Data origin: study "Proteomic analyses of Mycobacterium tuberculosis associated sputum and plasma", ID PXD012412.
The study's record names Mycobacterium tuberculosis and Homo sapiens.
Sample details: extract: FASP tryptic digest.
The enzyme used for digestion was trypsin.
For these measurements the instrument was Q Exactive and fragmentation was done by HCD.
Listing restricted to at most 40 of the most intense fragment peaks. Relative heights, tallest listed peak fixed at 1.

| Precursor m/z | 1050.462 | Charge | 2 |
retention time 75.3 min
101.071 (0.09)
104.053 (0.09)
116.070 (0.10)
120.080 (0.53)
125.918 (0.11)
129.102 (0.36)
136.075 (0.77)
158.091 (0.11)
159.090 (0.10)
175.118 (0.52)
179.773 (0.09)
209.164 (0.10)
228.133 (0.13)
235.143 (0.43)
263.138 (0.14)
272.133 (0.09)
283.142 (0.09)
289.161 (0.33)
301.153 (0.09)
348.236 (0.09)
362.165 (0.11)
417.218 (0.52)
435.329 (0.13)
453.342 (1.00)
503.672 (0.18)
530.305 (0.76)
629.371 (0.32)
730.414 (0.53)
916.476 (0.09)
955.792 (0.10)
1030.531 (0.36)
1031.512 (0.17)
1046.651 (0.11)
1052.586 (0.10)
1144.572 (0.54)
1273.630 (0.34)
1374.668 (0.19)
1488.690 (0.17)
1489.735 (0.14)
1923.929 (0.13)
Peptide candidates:
- VYCDMNTENGGWTVIQNR (99%)
Modifications: none; Calculated mass: 2098.9201 Da; Share of listed intensity explained: 62%; Cleavages seen: 12 of 17; From protein: Fibrinogen beta chain (FGB, P02675); Measured neutral mass: 2098.909 Da; Residues the ladder does not order: V1-Y2, C3-M5, G10-W12
Peak annotations:
* 101.071 = imm(Q)
* 104.053 = imm(M)
* 136.075 = imm(Y)
* 158.091 = y1-NH3
* 159.090 = imm(W)
* 175.118 = y1
* 235.143 = a2
* 263.138 = b2
* 272.133 = y2-NH3
* 289.161 = y2
* 417.218 = y3
* 530.305 = y4
* 629.371 = y5
* 730.414 = y6
* 1030.531 = y9
* 1144.572 = y10
* 1273.630 = y11
* 1374.668 = y12
* 1488.690 = y13